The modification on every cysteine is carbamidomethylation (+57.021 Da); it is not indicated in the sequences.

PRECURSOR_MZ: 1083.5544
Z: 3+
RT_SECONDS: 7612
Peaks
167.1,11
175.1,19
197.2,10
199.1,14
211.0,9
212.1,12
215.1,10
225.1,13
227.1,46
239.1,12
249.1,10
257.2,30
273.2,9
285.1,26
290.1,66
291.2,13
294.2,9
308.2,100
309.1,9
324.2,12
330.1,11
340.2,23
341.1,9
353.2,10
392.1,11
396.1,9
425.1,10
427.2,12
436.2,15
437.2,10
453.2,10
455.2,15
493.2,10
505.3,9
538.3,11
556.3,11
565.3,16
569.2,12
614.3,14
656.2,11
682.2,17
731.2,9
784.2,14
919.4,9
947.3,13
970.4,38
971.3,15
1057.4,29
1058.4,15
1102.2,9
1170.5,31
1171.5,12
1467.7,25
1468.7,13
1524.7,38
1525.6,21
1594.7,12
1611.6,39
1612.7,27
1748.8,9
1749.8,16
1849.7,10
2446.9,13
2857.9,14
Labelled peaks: 175.1: y1 +R; 565.3: y4 +YIN; 970.4: y8; 1057.4: y9 +S; 1170.5: y10 +L; 1467.7: y13 +PSI; 1524.7: y14 +G; 1611.6: y15 +S; 1748.8: y16 +H; 1849.7: y17 +T; 308.2: b3 +GLH; 455.2: b4 +F; 556.3: b5 +T; 784.2: b7 +LD; 947.3: b8 +Y; 656.2: b18³⁺; 1594.7: y15-NH3; 290.1: b3-H2O; 427.2: a4; 919.4: a8; 538.3: b5-H2O or y15³⁺; 971.3: y8 13C; 1058.4: y9 13C; 1171.5: y10 13C; 1468.7: y13 13C; 1525.6: y14 13C; 1612.7: y15 13C
Putative peptide: GLHFTLDYPELLTHSGPSILSPGNHYINR (0.99)
Mods: none
Theoretical neutral mass: 3247.6414 Da
Mass error: -0.0 ppm
Matched intensity: 56%
Bonds covered: 16 of 28
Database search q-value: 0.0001

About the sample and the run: Sample: Escherichia coli. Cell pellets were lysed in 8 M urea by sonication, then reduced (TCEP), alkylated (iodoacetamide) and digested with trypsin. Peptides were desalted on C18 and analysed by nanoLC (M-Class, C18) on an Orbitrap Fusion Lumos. Conditions of this sample: material: cells. Enzymatic digestion was performed using trypsin. Acquired on Orbitrap Fusion Lumos. Low-resolution MS/MS; allow 0.5 m/z on fragment masses.